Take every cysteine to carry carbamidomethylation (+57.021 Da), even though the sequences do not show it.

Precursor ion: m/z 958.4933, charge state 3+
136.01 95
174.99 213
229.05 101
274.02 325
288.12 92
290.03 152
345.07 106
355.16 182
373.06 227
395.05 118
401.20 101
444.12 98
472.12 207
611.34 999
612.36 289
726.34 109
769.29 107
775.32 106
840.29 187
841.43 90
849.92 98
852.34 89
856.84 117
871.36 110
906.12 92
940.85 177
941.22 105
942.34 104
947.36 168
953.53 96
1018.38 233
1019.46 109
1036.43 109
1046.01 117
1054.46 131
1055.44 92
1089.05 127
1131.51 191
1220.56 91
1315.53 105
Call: SGEVVPEKIDGETALTM(ox)M(ox)LNDPLLIR
Confidence in the match: 90%
Mods: oxidation on M17 and oxidation on M18
Formula: C123H209N31O43S2
Precursor error: +0.7 ppm
Explained intensity: 58%
Cleavages seen: 13 of 25
Neutral mass: 2872.458 Da
Order not fixed by the main ion series: S1-E3, K8-D10, G11-M18, P22-L23
Marked peaks:
136.01 95 none
174.99 213 y1
229.05 101 none
274.02 325 b3
288.12 92 y2
290.03 152 none
345.07 106 a4
355.16 182 none
373.06 227 b4
395.05 118 none
401.20 101 y3
444.12 98 a5
472.12 207 b5
611.34 999 y5
612.36 289 y5+i
726.34 109 y6
769.29 107 y20^3
775.32 106 none
840.29 187 y7
841.43 90 y7+i
849.92 98 none
852.34 89 none
856.84 117 none
871.36 110 none
906.12 92 none
940.85 177 none
941.22 105 none
942.34 104 none
947.36 168 none
953.53 96 y8
1018.38 233 none
1019.46 109 none
1036.43 109 b10-H2O
1046.01 117 none
1054.46 131 b10
1055.44 92 b10+i
1089.05 127 y19^2
1131.51 191 none
1220.56 91 none
1315.53 105 none

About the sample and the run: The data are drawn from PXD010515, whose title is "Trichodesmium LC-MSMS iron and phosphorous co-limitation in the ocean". organism=Trichodesmium erythraeum IMS101. Sample details: strain: IMS101. Digested with trypsin. Instrument | Orbitrap Fusion. Fragments were measured at unit resolution, so match them within 0.5 m/z.